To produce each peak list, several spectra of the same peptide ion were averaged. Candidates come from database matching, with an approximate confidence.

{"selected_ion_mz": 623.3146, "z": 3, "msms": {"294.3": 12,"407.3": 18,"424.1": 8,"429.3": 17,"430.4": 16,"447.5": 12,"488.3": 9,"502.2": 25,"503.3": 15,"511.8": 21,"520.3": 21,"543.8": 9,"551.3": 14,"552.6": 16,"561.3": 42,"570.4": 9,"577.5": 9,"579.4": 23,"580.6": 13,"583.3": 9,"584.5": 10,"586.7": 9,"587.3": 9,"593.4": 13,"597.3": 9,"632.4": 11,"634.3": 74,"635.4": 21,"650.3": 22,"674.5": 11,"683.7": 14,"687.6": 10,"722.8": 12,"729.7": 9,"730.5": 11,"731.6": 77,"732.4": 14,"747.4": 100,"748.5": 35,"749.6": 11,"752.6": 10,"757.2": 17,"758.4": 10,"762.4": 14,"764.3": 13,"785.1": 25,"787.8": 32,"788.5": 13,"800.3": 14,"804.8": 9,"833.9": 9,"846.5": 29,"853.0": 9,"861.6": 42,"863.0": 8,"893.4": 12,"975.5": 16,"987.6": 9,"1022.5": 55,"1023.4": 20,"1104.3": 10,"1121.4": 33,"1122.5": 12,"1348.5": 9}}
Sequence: C[Carbamidomethyl]GFTLANEEVINLLM[Oxidation]K - secure, 99%
Modified residues: carbamidomethylation on C1 and oxidation on M15
Chemical formula: C81H134N20O26S2
Monoisotopic mass: 1866.9220 Da
Bonds covered: 11 of 15
Protein: Histidinol-phosphate aminotransferase (hisC, P06986)
Order not shown by the fragments: C1-F3, T4-A6
Marked peaks: 747.4 y6, 731.6 b13^2, 634.3 y5, 1022.5 b9, 561.3 b10^2, 861.6 b15^2, 748.5 y6+i, 1121.4 b10, 787.8 b14^2, 846.5 y7, 650.3 b6, 520.3 y4, 511.8 b9^2, 635.4 y5+i, 1023.4 b9+i, 407.3 y3, 975.5 y8, 551.3 a5, 764.3 b7, 1122.5 b10+i, 447.5 b8^2, 893.4 b8, 752.6 y13^2, 488.3 y8^2

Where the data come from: Species: Escherichia coli. MS2 fragmentation method: CID. Fragment m/z values are accurate only to about 0.5.